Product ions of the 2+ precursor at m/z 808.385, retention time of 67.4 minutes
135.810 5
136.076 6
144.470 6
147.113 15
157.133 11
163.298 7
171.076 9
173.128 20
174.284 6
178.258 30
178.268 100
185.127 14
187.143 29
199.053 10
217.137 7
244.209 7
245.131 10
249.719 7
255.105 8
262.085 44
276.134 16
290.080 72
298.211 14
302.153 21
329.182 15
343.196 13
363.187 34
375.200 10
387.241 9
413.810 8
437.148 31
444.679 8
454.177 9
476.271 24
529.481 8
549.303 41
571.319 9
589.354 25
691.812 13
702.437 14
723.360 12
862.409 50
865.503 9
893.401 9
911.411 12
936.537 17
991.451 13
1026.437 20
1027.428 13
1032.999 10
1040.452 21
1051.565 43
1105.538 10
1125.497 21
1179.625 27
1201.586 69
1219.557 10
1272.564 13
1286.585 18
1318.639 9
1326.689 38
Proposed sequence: C(cam)EFQDAYILLSEK - 99%
Elemental formula: C72H110N16O24S | Bonds covered: 10 of 12 | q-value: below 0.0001 | Observed mass: 1614.755 Da | Order not fixed by the main ion series: C1-E2, S11-E12
What each peak is:
136.08  imm. Y
147.11  y1+
262.09  a2+
290.08  b2+
363.19  y3+
437.15  b3+
476.27  y4+
589.35  y5+
702.44  y6+
865.50  y7+
936.54  y8+
1051.57  y9+
1179.63  y10+
1326.69  y11+
Likely co-fragmented peptide: AILVDLEPGTMDSVR, charge 2, m/z 808.42; its peaks: b2+ 185.13, b3+ 298.21, y8+ 862.41, y9+ 991.45, y11+ 1219.56

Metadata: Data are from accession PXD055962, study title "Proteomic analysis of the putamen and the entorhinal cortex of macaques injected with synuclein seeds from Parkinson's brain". The sample: organism: Papio (baboon). The enzyme used for digestion was trypsin. Fragment spectra were generated by HCD and measured on Orbitrap Fusion Lumos.